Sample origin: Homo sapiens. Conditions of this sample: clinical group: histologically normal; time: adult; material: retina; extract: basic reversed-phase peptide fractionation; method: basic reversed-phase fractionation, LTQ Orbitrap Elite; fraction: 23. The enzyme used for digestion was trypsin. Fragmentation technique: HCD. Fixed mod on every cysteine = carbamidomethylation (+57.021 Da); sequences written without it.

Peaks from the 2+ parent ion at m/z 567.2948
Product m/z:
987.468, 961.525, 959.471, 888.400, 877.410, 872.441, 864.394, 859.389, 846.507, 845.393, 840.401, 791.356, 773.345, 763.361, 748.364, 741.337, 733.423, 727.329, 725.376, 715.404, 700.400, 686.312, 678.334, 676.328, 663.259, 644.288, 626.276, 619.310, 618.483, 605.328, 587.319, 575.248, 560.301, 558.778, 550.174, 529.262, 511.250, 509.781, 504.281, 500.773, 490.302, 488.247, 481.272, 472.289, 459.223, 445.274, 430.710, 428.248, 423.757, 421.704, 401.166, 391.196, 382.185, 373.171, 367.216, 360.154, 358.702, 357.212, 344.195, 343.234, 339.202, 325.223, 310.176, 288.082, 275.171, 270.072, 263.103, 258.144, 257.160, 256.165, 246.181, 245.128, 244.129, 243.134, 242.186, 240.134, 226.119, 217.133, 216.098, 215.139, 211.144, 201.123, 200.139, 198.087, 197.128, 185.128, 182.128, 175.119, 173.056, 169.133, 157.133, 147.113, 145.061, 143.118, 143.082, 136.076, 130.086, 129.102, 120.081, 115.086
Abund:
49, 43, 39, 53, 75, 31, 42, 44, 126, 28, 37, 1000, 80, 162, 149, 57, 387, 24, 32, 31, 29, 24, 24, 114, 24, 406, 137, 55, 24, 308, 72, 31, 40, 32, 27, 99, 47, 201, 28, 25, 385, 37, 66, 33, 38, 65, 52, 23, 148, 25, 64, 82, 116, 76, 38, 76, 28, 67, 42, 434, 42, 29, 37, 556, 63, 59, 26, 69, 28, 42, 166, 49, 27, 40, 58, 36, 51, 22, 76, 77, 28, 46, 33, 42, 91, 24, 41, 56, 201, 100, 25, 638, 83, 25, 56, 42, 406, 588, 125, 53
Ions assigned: y_1+ +K (147.11), y_2+ +V (246.18), y_3+ +P (343.23), y_4+ +F (490.30), y_5+ +D (605.33), y_6+ +K (733.42), y_6++ (367.22), y_7+ +L (846.51), y_7++ (423.76), y_8++ +N(deam) (481.27), y_9++ +G (509.78), b_2+ +DG (173.06), b_3+ +N(deam) (288.08), b_4+ +L (401.17), b_5+ +K (529.26), b_6+ +D (644.29), b_7+ +F (791.36), b_9+ +PV (987.47), y_1-H2O+ (129.10), y_1-NH3+ (130.09), y_3-H2O+ (325.22), y_4-H2O+ (472.29), y_5-H2O+ (587.32), y_6-NH3++ (358.70), y_9-H2O++ (500.77), b_3-H2O+ (270.07), b_5-H2O+ (511.25), b_6-H2O+ (626.28), b_7-H2O+ (773.35), a_2+ (145.06), a_4+ (373.17), a_7+ (763.36), p-NH3++ (558.78), int. PV-CO (169.13), int. PV (197.13), int. FP-CO (217.13), int. LK (242.19), int. KD (244.13), int. FP (245.13), int. DF (263.10), int. FPV (344.20), int. N(deam)LK (357.21), int. DFP (360.15), int. KDF (391.20), int. DFPV (459.22), int. KDFP (488.25), int. LKDF (504.28), Imm-F (120.08)
Peptide call: DGN(deam)LKDFPVK (99%)
PTMs: deamidation on N3 | Molecular formula: C51H80N12O17 | Calculated monoisotopic mass: 1132.5764 Da | Error: -1.2 ppm | Explained intensity: 77% | Bond coverage: 9 of 9 | Taxon: Homo sapiens | Observed mass: 1132.575 Da